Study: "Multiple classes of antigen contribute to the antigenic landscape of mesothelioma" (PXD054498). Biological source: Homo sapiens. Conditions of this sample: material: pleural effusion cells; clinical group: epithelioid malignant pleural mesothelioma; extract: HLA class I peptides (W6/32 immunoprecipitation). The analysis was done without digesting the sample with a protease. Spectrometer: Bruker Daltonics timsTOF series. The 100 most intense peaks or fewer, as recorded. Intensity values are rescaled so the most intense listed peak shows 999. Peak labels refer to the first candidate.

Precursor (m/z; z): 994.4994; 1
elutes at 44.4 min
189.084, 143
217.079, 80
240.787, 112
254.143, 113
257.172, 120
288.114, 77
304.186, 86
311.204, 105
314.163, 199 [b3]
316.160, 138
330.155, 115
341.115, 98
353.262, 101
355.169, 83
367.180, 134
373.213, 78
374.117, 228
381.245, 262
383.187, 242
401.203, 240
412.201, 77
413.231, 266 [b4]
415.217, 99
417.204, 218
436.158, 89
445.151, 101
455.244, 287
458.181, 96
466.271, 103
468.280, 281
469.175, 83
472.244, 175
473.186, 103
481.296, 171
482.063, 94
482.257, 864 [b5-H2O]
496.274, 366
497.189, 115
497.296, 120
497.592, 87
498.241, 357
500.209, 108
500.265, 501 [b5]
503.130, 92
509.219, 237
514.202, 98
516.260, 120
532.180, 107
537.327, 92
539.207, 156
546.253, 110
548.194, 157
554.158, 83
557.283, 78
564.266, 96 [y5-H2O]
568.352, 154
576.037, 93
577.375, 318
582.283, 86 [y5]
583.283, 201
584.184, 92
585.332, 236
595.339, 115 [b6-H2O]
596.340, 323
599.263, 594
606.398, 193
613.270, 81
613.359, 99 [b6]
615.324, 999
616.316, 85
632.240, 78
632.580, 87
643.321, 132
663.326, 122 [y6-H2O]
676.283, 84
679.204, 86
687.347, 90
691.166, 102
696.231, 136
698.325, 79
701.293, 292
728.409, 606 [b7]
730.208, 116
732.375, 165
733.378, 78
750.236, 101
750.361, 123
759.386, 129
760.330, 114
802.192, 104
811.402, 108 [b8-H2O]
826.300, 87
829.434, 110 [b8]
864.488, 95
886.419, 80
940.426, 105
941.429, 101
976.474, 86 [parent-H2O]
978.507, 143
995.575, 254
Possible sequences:
1) AEIVSIDTF 0.98
Elemental formula: C45H71N9O16
Monoisotopic mass: 993.5019 Da
Mass error: -9.8 ppm
Bonds covered: 6 of 8
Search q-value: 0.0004
Protein match: KICSTOR complex protein kaptin (KPTN, Q9Y664)
Residues: 78-86
Residues whose order the peaks leave open: A1-I3